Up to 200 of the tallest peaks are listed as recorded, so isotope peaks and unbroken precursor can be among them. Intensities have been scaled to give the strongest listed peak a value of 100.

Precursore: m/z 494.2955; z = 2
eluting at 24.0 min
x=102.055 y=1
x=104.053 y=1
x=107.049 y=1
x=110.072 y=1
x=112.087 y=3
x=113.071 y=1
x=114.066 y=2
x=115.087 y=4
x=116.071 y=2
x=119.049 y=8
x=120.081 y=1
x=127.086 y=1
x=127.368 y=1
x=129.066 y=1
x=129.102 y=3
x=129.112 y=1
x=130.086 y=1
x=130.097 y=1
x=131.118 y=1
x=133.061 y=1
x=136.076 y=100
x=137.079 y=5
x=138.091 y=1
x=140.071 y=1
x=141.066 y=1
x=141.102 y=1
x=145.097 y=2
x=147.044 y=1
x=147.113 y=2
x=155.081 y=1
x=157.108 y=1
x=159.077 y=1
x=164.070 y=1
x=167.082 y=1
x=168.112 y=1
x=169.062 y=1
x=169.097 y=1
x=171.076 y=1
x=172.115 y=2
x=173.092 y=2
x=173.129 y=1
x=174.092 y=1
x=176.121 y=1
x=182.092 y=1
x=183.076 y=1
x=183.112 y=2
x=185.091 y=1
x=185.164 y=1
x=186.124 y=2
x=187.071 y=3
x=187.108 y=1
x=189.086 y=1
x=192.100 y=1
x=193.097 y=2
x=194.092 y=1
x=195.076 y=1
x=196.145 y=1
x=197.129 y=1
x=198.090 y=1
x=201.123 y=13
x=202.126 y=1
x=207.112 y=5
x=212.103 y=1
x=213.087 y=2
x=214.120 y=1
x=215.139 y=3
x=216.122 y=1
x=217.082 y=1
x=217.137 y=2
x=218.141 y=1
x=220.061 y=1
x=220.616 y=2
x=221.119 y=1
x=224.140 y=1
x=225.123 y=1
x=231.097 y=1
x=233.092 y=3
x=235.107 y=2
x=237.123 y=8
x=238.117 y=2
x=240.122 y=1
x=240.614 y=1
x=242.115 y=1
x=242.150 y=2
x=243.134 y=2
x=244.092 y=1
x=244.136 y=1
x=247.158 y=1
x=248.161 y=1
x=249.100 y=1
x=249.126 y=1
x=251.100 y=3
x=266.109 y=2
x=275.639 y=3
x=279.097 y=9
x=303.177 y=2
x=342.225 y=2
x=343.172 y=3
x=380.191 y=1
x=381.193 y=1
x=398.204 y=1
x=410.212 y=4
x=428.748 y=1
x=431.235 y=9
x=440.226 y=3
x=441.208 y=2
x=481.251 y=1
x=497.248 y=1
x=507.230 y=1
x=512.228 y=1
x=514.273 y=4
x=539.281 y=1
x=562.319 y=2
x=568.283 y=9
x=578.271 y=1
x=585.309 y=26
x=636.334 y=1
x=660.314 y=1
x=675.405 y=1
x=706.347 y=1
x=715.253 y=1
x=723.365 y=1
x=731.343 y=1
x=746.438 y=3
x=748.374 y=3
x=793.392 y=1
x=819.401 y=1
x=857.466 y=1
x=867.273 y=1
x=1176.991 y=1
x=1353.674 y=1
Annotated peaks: y1-H2O at 129.10, y1-NH3 at 130.09, y1 at 147.11, b2-H2O at 224.14, b2-NH3 at 225.12, b2 at 242.15, y2 at 248.16, y9-H2O++ at 428.75, y6 at 562.32, y7 at 675.41, y8 at 746.44, y9-NH3 at 857.47
Assignment: IQALGGTVTK
Certainty: 0.65
Next best: none in contention
Neutral mass: 986.576 Da

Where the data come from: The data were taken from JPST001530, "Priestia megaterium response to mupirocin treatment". Sample organism: Priestia megaterium NBRC 15308 = ATCC 14581. The study examines the expression of two isoleucyl-tRNA synthetase genes (ileS1, constitutive; ileS2, stress-induced and conferring mupirocin resistance) in Priestia megaterium. Cells were grown under control conditions and with mupirocin, and their proteomes were analysed. Proteomic analysis of Priestia megaterium cells on a Q Exactive mass spectrometer. Conditions of this sample: strain: NBRC 15308 (ATCC 14581). The proteins were cleaved with trypsin. The peptides were measured on Q Exactive.